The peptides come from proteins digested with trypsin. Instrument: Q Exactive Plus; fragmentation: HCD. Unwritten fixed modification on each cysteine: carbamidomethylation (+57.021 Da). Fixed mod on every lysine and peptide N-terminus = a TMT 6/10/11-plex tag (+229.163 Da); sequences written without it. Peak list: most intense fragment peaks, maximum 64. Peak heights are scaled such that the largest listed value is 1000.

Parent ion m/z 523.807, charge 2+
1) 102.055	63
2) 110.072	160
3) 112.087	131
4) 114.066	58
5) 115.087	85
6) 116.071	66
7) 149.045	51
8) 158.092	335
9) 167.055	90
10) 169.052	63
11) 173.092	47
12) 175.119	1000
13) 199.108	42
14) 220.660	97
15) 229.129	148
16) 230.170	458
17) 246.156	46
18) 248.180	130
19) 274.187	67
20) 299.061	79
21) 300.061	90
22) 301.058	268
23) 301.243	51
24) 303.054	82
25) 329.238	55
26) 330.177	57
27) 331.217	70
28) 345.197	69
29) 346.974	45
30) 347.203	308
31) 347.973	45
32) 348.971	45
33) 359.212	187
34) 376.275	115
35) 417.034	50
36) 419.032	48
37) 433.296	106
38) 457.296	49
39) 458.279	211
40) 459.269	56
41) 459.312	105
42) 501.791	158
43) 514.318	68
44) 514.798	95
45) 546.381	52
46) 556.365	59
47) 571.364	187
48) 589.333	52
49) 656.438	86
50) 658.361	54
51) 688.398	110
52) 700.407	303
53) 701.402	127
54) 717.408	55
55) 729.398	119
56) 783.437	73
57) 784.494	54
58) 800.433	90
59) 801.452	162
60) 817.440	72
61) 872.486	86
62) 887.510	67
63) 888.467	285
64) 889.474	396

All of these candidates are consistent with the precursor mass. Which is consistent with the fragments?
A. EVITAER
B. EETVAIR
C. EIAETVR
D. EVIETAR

Best fit: D

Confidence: almost certain, 99%
Assigned peaks: 102.055 = imm. E, 112.087 = imm. R-NH3, 158.092 = y1-NH3, 173.092 = TA internal, 175.119 = y1, 229.129 = y2-NH3, 230.170 = intact tag, 246.156 = y2, 330.177 = y3-NH3, 331.217 = a1, 347.203 = y3, 359.212 = b1, 458.279 = b2, 514.798 = parent-H2O^2, 571.364 = b3, 589.333 = y5, 688.398 = y6, 700.407 = b4, 783.437 = b5-H2O, 801.452 = b5, 872.486 = b6
Probably co-isolated: DLEAAAAR [z=2] - 459.269 = y5, 658.361 = b4, 729.398 = b5, 800.433 = b6